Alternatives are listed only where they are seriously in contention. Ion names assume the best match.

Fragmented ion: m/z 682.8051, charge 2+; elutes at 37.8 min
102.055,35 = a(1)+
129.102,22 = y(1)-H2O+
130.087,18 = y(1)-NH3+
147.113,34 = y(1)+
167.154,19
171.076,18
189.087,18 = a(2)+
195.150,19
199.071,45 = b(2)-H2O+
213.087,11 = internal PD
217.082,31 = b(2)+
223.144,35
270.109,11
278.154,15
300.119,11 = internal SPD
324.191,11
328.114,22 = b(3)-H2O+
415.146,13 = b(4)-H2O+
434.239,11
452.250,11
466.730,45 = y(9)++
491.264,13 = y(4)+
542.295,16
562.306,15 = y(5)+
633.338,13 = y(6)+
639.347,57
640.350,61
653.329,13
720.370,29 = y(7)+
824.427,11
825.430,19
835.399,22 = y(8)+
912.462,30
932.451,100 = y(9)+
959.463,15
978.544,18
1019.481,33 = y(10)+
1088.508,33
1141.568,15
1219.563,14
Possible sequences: {"ESESPDSAACQIK": 0.99}
Formula: C54H89N15O24S
Calculated mass: 1363.5926 Da
Precursor error: +2.3 ppm
Explained intensity: 54%
Source protein: InaD-like protein (Patj, Q63ZW7)
Protein positions: 1397-1409
Protein's organism: Mus musculus
Precursor neutral mass: 1363.596 Da
Residues whose order the peaks leave open: E1-S2, C10-I12

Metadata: The sample was taken from Mus musculus. Digestion was done with trypsin. Instrument: Q Exactive HF; fragmentation: HCD.